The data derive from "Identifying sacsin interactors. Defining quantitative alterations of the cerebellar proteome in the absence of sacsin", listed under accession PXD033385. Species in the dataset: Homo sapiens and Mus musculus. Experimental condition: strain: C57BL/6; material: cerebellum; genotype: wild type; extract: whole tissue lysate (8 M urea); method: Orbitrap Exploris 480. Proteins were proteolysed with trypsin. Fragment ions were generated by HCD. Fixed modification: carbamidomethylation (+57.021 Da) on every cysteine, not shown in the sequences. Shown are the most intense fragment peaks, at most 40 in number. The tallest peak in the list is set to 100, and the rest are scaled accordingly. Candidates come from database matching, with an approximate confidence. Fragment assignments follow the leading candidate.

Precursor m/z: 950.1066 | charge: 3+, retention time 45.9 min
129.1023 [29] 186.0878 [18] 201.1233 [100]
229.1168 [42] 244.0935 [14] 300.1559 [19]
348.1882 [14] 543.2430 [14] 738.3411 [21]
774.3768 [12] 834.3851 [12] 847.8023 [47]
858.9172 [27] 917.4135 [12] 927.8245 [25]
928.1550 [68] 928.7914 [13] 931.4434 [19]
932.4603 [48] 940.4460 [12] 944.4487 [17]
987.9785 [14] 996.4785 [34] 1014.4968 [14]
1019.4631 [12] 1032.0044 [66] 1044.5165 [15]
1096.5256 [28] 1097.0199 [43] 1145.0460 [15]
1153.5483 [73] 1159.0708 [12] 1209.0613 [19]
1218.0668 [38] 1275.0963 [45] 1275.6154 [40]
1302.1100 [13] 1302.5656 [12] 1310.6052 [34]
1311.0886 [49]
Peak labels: 348.1882 (y3 +SNK); 834.3851 (y8); 1044.5165 (y10 +PL); 738.3411 (y13++ +RDC); 858.9172 (y15++ +QI); 932.4603 (y16++ +F); 996.4785 (y17++ +Q); 1032.0044 (y18++ +A); 1096.5256 (y19++ +E); 1153.5483 (y20++ +N); 1218.0668 (y21++ +E); 1275.0963 (y22++ +N); 1310.6052 (y23++ +A); 229.1168 (b2 +DI); 300.1559 (b3 +A); 543.2430 (b5 +NE); 129.1023 (y1-H2O); 1302.5656 (y12-NH3); 987.9785 (y17-NH3++); 1145.0460 (y20-NH3++); 1209.0613 (y21-H2O++); 1302.1100 (y23-NH3++); 201.1233 (a2); 944.4487 (precursor-NH3+++); 186.0878 (internal-AN); 244.0935 (internal-NE); 1097.0199 (y19++ iso1)
Possible sequences:
- DIANENEAQFQIRDCPLNTEAASNK [99%]
PTMs: only the fixed ones; Theoretical neutral mass: 2847.3093 Da; Precursor mass error: -4.0 ppm; Matched intensity: 71%; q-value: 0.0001; Protein: AP-1 complex subunit beta-1 (Ap1b1, O35643); Protein's organism: Mus musculus; Residues the ladder does not order: D1-I2, Q11-I12, R13-C15, P16-L17, N18-A22, S23-K25